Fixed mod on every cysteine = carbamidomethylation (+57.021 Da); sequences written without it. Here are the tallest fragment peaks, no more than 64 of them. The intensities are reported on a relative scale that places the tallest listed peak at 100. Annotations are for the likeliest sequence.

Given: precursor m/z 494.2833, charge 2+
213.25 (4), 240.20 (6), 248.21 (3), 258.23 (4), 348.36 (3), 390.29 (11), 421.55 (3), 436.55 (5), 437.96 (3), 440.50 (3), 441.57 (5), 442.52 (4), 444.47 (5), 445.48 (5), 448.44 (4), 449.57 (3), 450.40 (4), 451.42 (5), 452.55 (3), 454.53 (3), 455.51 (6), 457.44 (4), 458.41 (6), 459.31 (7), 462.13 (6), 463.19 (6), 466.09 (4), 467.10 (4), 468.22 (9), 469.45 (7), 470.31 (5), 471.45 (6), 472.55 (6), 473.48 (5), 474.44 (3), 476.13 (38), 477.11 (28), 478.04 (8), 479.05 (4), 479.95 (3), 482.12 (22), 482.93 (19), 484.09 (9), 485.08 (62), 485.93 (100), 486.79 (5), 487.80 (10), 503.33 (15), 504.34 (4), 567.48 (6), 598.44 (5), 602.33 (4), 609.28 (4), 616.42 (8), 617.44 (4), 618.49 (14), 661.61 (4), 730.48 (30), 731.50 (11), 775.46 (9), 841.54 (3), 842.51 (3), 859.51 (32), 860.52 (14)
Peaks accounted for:
- b2-H2O, 240.20
- b2, 258.23
- y3, 390.29
- b4-NH3, 468.22
- prec-H2O++, 485.08
- y4, 503.33
- y4 M+1, 504.34
- y5, 616.42
- y5 M+1, 617.44
- y6, 730.48
- y6 M+1, 731.50
- y7-H2O, 841.54
- y7, 859.51
- y7 M+1, 860.52
Sequence: KENLLTNR
ID confidence: very high, 99%
Alternatives: n/a
Molecular formula: C41H74N14O14 | Share of listed intensity explained: 33% | Bond coverage: 5 of 7 | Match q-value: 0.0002 | Measured neutral mass: 986.552 Da | Residues the ladder does not order: T6-R8

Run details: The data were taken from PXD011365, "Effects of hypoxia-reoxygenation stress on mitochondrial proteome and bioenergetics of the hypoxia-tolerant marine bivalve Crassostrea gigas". Organism: Magallana gigas. Experimental condition: material: gill mitochondria; extract: phosphoprotein-enriched mitochondrial proteins. Cleaved with trypsin. Low-resolution MS/MS; allow 0.5 m/z on fragment masses.